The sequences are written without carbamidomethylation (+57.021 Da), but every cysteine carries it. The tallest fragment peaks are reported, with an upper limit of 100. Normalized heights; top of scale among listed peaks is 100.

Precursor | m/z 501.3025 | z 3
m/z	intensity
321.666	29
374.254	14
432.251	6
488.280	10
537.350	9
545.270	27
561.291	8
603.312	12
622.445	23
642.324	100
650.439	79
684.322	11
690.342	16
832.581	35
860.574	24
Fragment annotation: 545.270 y5 | 642.324 y6 +P | 321.666 y6++ | 537.350 b5 | 650.439 b6 +I | 374.254 b7++ +P | 860.574 b8 +L | 622.445 a6 | 832.581 a8
Match: LLRPGIPLPGSEPR (0.90)
Theoretical neutral mass: 1500.8776 Da; Intensity explained: 84%; Bonds covered: 5 of 13; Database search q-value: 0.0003; Order taken from the database: L1-G5, G10-R14

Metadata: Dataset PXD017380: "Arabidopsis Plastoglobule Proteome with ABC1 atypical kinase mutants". The material is from Arabidopsis thaliana. Enzyme used for proteolysis: trypsin. Instrument for these spectra: Q Exactive.